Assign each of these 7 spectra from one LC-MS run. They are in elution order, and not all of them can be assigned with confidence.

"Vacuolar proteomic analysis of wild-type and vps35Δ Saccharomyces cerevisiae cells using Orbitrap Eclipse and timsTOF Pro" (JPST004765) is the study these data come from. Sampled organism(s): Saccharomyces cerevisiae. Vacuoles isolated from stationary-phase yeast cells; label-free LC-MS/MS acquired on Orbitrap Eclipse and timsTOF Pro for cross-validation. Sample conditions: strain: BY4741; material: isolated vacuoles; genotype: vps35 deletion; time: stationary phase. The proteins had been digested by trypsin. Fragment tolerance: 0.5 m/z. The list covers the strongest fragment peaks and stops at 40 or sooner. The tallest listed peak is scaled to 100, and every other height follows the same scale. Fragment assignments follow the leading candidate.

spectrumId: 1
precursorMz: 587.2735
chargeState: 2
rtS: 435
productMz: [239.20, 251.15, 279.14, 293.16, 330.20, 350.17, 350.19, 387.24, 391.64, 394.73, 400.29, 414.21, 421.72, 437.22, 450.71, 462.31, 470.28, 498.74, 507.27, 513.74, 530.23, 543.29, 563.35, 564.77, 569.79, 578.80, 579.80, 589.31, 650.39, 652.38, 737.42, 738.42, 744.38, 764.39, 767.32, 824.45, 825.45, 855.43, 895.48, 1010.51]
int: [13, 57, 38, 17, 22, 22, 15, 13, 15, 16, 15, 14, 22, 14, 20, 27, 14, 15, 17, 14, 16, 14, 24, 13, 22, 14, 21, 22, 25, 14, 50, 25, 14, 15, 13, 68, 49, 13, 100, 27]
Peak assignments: 462.31 -> y4+; 563.35 -> y5+ +T; 650.39 -> y6+ +S; 737.42 -> y7+ +S; 824.45 -> y8+ +S; 895.48 -> y9+ +A; 1010.51 -> y10+ +D; 279.14 -> b2+ +YD; 350.17 -> b3+ +A; 437.22 -> b4+ +S; 251.15 -> a2+; 738.42 -> y7+ M+1
Peptide call: YDASSSTSTVR
Confidence: secure, 99%
Next best: none close

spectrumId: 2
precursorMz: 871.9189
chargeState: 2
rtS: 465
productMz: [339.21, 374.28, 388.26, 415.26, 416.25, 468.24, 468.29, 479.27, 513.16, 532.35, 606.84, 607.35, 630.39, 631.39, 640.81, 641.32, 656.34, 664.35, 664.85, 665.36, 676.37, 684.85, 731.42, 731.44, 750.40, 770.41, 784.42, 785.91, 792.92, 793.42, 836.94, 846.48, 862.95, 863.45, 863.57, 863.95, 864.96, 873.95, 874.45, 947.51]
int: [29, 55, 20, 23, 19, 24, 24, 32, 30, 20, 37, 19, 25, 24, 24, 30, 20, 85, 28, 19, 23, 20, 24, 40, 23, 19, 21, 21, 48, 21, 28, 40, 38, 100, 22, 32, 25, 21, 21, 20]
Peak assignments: 374.28 -> y3+ +NLK; 630.39 -> y5+ +QQ; 731.44 -> y6+ +T; 846.48 -> y7+ +D; 947.51 -> y8+ +T; 606.84 -> y11++ +GAH; 664.35 -> y12++ +N[+0.9840]; 792.92 -> y15++ +SGI; 416.25 -> b5+; 513.16 -> b6-H2O+; 641.32 -> b8-H2O+; 388.26 -> a5+; 862.95 -> precursor-H2O++
Peptide call: ASSGIN[+0.9840]GAHTDTQQNLK
Confidence: probable, 90%
Next best: none close

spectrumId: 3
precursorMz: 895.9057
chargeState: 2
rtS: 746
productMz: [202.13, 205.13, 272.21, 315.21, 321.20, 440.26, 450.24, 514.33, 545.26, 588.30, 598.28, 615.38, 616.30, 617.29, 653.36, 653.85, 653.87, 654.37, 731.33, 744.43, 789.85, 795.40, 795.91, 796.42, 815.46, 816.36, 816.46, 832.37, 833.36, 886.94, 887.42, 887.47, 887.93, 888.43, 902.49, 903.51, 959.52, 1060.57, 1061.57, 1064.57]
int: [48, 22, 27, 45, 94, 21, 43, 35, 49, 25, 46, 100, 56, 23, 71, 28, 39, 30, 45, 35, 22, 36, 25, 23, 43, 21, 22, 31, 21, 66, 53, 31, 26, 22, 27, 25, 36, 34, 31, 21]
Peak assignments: 272.21 -> y2+ +PR; 514.33 -> y4+ +EL; 615.38 -> y5+ +T; 744.43 -> y6+ +E; 815.46 -> y7+ +A; 902.49 -> y8+ +S; 959.52 -> y9+ +G; 1060.57 -> y10+ +T; 795.40 -> y15++; 202.13 -> b2+ +NS; 315.21 -> b3+ +I; 545.26 -> b5+ +DD; 731.33 -> b7+ +AD; 832.37 -> b8+ +T; 598.28 -> b6-H2O+; 588.30 -> a6+ or y11++; 886.94 -> precursor-H2O++; 816.36 -> y7+ M+1; 833.36 -> b8+ M+1
Peptide call: NSIDDADTGSAETELPR
Confidence: secure, 99%
Next best: none close

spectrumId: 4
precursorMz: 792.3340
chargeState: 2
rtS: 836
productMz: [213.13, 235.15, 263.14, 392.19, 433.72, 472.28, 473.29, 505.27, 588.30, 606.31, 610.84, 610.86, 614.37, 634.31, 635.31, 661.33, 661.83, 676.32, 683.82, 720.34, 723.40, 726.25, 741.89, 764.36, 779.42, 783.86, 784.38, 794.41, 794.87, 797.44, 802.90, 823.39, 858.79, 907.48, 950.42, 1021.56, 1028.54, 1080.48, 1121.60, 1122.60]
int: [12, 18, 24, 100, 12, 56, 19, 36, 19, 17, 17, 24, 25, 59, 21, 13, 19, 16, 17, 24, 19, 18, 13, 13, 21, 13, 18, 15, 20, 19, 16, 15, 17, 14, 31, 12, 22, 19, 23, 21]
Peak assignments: 720.34 -> y6+; 950.42 -> y8+ +ET; 661.33 -> y11++ +ELE; 263.14 -> b2+ +DF; 392.19 -> b3+ +E; 505.27 -> b4+ +L; 634.31 -> b5+ +E; 588.30 -> y5-NH3+; 235.15 -> a2+; 606.31 -> a5+; 1080.48 -> a9+; 635.31 -> b5+ M+1
Peptide call: DFELEETDEEKAE
Confidence: uncertain, 60%
Next best: none close

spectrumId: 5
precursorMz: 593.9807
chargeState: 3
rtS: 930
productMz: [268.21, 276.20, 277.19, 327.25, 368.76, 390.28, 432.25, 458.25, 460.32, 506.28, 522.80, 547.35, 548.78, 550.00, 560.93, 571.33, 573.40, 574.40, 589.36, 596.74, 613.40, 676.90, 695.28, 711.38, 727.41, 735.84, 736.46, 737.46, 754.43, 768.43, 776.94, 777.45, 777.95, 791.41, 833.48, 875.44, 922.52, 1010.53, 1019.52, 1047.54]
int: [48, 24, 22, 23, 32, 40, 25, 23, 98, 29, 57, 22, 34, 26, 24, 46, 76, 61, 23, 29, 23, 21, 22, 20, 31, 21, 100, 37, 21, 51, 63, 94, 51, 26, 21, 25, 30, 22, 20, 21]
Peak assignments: 276.20 -> y2+ +EK; 460.32 -> y4+ +AL; 573.40 -> y5+ +I; 736.46 -> y6+ +Y; 368.76 -> y6++; 922.52 -> y8+ +GE; 727.41 -> y12++; 776.94 -> y13++ +V; 833.48 -> y14++ +L; 327.25 -> b3+ +NLV; 613.40 -> b5+ +K[+57.0215]T; 458.25 -> b8++ +MNG; 522.80 -> b9++ +E; 1019.52 -> y9-NH3+; 737.46 -> y6+ M+1
Peptide call: NLVK[+57.0215]TMNGEYIALEK
Confidence: favoured, 70%
Next best: none close

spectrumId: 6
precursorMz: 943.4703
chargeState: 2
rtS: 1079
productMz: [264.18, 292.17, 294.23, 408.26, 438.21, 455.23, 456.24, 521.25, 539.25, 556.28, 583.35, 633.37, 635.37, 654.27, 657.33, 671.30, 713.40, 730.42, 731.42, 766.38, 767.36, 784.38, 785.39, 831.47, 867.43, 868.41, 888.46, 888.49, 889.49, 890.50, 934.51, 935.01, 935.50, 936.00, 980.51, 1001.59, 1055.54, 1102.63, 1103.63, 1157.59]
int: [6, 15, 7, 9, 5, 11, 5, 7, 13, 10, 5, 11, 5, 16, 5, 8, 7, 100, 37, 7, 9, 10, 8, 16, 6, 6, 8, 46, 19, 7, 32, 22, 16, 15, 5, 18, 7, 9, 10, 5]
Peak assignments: 294.23 -> y2+ +FK; 408.26 -> y3+ +N; 633.37 -> y5+ +PQ; 730.42 -> y6+ +P; 831.47 -> y7+ +T; 888.49 -> y8+ +G; 1001.59 -> y9+ +L; 1102.63 -> y10+ +T; 292.17 -> b2+ +QY; 455.23 -> b3+ +Y; 556.28 -> b4+ +T; 671.30 -> b5+ +D; 784.38 -> b6+ +I; 1055.54 -> b9+ +TLG; 713.40 -> y6-NH3+; 438.21 -> b3-NH3+; 539.25 -> b4-NH3+; 654.27 -> b5-NH3+; 766.38 -> b6-H2O+; 767.36 -> b6-NH3+; 867.43 -> b7-H2O+; 980.51 -> b8-H2O+; 264.18 -> a2+; 934.51 -> precursor-H2O++; 731.42 -> y6+ M+1; 889.49 -> y8+ M+1
Peptide call: QYYTDITLGTPPQNFK
Confidence: secure, 99%
Next best: none close

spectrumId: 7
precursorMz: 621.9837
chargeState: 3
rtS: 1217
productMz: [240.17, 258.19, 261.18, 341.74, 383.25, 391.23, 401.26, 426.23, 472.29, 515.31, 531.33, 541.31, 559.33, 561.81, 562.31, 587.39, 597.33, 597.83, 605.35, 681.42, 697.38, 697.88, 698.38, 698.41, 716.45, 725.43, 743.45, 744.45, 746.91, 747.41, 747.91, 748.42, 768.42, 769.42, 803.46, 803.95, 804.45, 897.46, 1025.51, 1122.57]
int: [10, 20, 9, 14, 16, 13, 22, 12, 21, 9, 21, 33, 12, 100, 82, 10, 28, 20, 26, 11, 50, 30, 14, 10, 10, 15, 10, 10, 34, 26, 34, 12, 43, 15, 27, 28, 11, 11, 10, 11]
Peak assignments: none
Peptide call: no peptide assigned